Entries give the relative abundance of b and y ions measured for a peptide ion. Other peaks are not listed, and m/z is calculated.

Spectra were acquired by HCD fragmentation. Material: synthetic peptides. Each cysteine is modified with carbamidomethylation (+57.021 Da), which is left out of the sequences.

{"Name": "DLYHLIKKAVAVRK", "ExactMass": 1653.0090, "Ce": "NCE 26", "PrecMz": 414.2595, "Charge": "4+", "peakList": [[147.113, 2.0, "y1"], [229.118, 6.0, "b2"], [237.163, 1.0, "y4 2+"], [286.698, 1.0, "y5 2+"], [322.216, 2.0, "y6 2+"], [375.933, 2.0, "y10 3+"], [402.282, 3.0, "y3"], [421.619, 20.0, "y11 3+"], [450.311, 4.0, "y8 2+"], [473.319, 8.0, "y4"], [475.973, 100.0, "y12 3+"], [503.308, 2.0, "b13 3+"], [506.853, 3.0, "y9 2+"], [513.668, 7.0, "y13 3+"], [563.395, 15.0, "y10 2+"], [572.388, 4.0, "y5"], [631.925, 2.0, "y11 2+"], [643.425, 5.0, "y6"], [771.520, 1.0, "y7"]]}

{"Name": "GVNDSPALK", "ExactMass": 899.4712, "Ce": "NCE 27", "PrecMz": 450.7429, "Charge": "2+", "peakList": [[147.113, 7.0, "y1"], [157.097, 29.0, "b2"], [260.197, 6.0, "y2"], [271.140, 4.0, "b3"], [331.234, 2.0, "y3"], [372.698, 8.0, "y7 2+"], [386.167, 2.0, "b4"], [422.232, 2.0, "y8 2+"], [428.287, 19.0, "y4"], [515.319, 23.0, "y5"], [630.346, 22.0, "y6"], [744.389, 100.0, "y7"]]}

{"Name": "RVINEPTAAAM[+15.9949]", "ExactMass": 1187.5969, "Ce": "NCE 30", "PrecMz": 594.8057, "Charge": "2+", "peakList": [[166.053, 100.0, "y1"], [237.090, 79.0, "y2"], [308.127, 21.0, "y3"], [355.203, 1.0, "b6 2+"], [369.261, 1.0, "b3"], [379.165, 6.0, "y4"], [405.727, 4.0, "b7 2+"], [441.246, 15.0, "b8 2+"], [476.764, 24.0, "b9 2+"], [483.304, 4.0, "b4"], [512.283, 5.0, "b10 2+"], [577.265, 13.0, "y6"], [612.346, 24.0, "b5"], [709.399, 2.0, "b6"], [810.447, 12.0, "b7"], [881.484, 34.0, "b8"], [952.521, 63.0, "b9"], [1023.558, 54.0, "b10"]]}

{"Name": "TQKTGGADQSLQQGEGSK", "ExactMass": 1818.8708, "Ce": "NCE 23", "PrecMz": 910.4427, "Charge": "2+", "peakList": [[230.114, 42.0, "b2"], [291.166, 38.0, "y3"], [358.208, 30.0, "b3"], [420.209, 6.0, "y4"], [459.256, 24.0, "b4"], [477.230, 36.0, "y5"], [516.278, 8.0, "b5"], [605.289, 22.0, "y6"], [644.336, 16.0, "b7"], [733.348, 20.0, "y7"], [759.363, 74.0, "b8"], [795.890, 100.0, "y16 2+"], [887.422, 16.0, "b9"], [933.464, 18.0, "y9"], [1061.522, 66.0, "y10"], [1087.538, 14.0, "b11"], [1176.549, 14.0, "y11"], [1215.596, 16.0, "b12"], [1304.608, 8.0, "y13"], [1343.655, 6.0, "b13"], [1361.629, 22.0, "y14"], [1462.677, 30.0, "y15"], [1529.719, 14.0, "b15"]]}

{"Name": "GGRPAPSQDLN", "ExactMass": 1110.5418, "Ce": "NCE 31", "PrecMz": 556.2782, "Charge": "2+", "peakList": [[133.061, 53.0, "y1"], [246.145, 11.0, "y2"], [268.651, 3.0, "b6 2+"], [271.151, 15.0, "b3"], [312.167, 5.0, "b7 2+"], [361.172, 2.0, "y3"], [376.196, 5.0, "b8 2+"], [433.709, 38.0, "b9 2+"], [439.241, 37.0, "b5"], [490.251, 20.0, "b10 2+"], [623.326, 13.0, "b7"], [673.315, 7.0, "y6"], [751.385, 19.0, "b8"], [841.405, 3.0, "y8"], [866.411, 100.0, "b9"], [979.496, 30.0, "b10"]]}

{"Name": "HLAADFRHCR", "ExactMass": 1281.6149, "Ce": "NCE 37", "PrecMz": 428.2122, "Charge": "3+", "peakList": [[175.119, 25.0, "y1"], [236.608, 8.0, "y3 2+"], [251.150, 40.0, "b2"], [314.658, 3.0, "y4 2+"], [322.187, 4.0, "b3"], [335.150, 13.0, "y2"], [388.193, 100.0, "y5 2+"], [445.706, 2.0, "y6 2+"], [472.209, 33.0, "y3"], [481.225, 2.0, "y7 2+"], [508.251, 9.0, "b5"], [516.743, 18.0, "y8 2+"], [573.285, 20.0, "y9 2+"]]}